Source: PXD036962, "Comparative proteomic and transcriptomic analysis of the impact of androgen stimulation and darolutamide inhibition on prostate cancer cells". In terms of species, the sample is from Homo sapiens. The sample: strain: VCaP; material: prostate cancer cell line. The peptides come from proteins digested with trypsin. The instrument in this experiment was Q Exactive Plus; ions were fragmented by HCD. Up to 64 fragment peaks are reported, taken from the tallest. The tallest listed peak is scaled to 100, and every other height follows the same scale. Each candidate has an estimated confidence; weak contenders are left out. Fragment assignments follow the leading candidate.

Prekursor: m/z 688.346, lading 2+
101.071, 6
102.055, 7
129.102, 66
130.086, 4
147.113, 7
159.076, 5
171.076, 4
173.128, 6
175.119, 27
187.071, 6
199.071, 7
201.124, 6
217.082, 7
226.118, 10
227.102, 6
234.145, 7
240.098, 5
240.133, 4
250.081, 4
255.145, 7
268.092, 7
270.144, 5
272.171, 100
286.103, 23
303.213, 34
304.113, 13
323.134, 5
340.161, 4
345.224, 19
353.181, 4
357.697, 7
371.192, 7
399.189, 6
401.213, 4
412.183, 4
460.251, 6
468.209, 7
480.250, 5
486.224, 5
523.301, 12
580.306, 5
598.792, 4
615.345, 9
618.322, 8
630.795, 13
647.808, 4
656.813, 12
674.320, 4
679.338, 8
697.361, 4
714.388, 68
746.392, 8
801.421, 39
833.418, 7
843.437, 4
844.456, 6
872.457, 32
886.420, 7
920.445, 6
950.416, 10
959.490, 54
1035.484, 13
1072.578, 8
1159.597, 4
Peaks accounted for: 175.119 [y1 +R], 303.213 [y2 +K], 714.388 [y6], 357.697 [y6^2+], 801.421 [y7 +S], 401.213 [y7^2+], 872.457 [y8 +A], 959.490 [y9 +S], 480.250 [y9^2+], 1072.578 [y10 +L], 1159.597 [y11 +S], 580.306 [y11^2+], 217.082 [b2 +ES], 304.113 [b3 +S], 697.361 [y6-NH3], 199.071 [b2-H2O], 286.103 [b3-H2O], 399.189 [b4-H2O], 486.224 [b5-H2O], 102.055 [a1], 679.338 [precursor-H2O^2+], 159.076 [internal-SA], 173.128 [internal-SL-CO], 201.124 [internal-SL], 412.183 [internal-PAQD], 101.071 [Imm-Q]
Best candidate: ESSLSASPAQDKR [99%]
Modifications: none
Monoisotopic mass: 1374.6739 Da
Precursor neutral mass: 1374.677 Da